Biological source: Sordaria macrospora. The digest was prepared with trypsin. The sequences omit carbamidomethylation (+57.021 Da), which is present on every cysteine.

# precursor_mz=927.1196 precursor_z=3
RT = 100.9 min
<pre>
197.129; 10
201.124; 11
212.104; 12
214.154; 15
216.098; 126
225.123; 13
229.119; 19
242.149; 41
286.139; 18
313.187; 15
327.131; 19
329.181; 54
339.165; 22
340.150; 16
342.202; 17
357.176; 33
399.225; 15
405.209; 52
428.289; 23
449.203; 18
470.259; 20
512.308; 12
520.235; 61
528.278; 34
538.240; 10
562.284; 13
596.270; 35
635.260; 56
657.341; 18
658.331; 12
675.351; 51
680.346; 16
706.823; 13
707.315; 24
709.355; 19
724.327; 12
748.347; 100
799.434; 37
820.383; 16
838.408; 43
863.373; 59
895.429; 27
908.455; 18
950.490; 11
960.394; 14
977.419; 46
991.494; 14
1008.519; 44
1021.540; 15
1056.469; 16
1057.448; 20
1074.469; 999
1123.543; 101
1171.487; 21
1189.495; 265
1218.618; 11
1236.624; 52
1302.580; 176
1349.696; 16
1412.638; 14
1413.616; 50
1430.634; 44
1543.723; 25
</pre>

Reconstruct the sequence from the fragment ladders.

Since the precursor at m/z 927.1196 has charge 3+, its neutral mass is 2778.337 Da.

y series, read from the C-terminus, starting from water plus a proton (19.018):
y? 405.209: +386.191 = a gap (residues unknown)
y? 520.235: +115.026 = D
y? 635.260: +115.025 = D
y? 748.347: +113.087 = L/I
y? 863.373: +115.026 = D
y? 977.419: +114.046 = N
y? 1074.469: +97.050 = P
y? 1189.495: +115.026 = D
y? 1302.580: +113.085 = L/I
y? 1430.634: +128.054 = Q
y? 1543.723: +113.089 = L/I
From the final y ion to the full peptide (MH+): 1235.62 = a gap (residues unknown)

The b series goes from the N-terminus, and its starting value is a proton (1.007):
b2 216.098: +215.091 = a gap consistent with N + T, or Q + S
b3 329.181: +113.083 = L/I
b5 528.278: +199.097 = a gap consistent with A + Q
b6 675.351: +147.073 = F
b7 838.408: +163.057 = Y
b8 895.429: +57.021 = G
b9 1008.519: +113.090 = L/I
b10 1123.543: +115.024 = D
b11 1236.624: +113.081 = L/I

So far the sequence reads (215.091 Da)L(199.097 Da)FYGLDLLQLDPNDLDD(386.191 Da), with masses in place of the unread parts. Any L could be I.

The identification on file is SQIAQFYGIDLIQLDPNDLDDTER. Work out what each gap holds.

215.091 = SQ (calculated 215.091)
199.097 = AQ (calculated 199.096)
386.191 = TER (calculated 386.191)
The whole peptide comes to 2778.335 Da, against 2778.337 measured.

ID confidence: very strong, 99%
Fragment matches:
ion	m/z
y(3)	405.21
y(4)	520.24
y(5)	635.26
y(6)	748.35
y(7)	863.37
y(8)	977.42
y(9)	1074.47
y(10)	1189.50
y(11)	1302.58
y(12)	1430.63
y(13)	1543.72
b(2)	216.10
b(3)	329.18
b(5)	528.28
b(6)	675.35
b(7)	838.41
b(8)	895.43
b(9)	1008.52
b(10)	1123.54
b(11)	1236.62
y(8)-NH3	960.39
y(9)-NH3	1057.45
y(10)-H2O	1171.49
y(12)-H2O	1412.64
y(12)-NH3	1413.62
y(12)-H2O²⁺	706.82
y(12)-NH3²⁺	707.32
b(6)-H2O	657.34
b(9)-NH3	991.49
b(11)-H2O	1218.62
ID-CO internal	201.12
PN internal	212.10
QI-CO internal	214.15
ID internal	229.12
QI internal	242.15
GID internal	286.14
QIA internal	313.19
DPN internal	327.13
IDL internal	342.20
QLD internal	357.18
GIDL internal	399.23
YGID internal	449.20
DLIQ internal	470.26